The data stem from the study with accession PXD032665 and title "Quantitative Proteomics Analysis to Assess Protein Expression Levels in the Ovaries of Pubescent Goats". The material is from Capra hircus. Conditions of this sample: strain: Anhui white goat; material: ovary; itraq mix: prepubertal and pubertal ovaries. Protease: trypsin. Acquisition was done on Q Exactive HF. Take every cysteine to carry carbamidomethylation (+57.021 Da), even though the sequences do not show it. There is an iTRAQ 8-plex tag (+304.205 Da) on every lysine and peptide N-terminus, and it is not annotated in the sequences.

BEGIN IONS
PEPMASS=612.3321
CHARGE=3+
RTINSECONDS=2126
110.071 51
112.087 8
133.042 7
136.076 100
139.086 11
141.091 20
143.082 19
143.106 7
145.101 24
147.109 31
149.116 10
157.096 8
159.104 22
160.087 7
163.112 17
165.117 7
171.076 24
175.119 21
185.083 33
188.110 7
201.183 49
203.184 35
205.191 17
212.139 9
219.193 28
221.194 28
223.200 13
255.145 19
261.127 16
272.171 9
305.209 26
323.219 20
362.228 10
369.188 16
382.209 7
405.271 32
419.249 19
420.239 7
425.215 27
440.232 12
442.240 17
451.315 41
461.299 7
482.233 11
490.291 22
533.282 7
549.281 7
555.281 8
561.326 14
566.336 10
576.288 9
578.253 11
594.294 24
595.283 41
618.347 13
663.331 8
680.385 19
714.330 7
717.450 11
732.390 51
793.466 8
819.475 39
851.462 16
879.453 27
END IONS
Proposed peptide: NAAGNFYINDK - confident, 99%
Mods: only the fixed ones; Formula: C68[13C]14H127N21[15N]2O24; Calculated monoisotopic mass: 1833.9835 Da; Precursor mass error: -4.9 ppm; Intensity explained: 29%; Measured neutral mass: 1833.974 Da; Order not shown by the fragments: none
Fragment annotation: 136.076 = Y immonium; 732.390 = b5; 451.315 = y1; 879.453 = b6; 305.209 = intact tag; 490.291 = b2; 419.249 = b1; 680.385 = y3; 851.462 = a6; 561.326 = b3; 618.347 = b4; 566.336 = y2; 793.466 = y4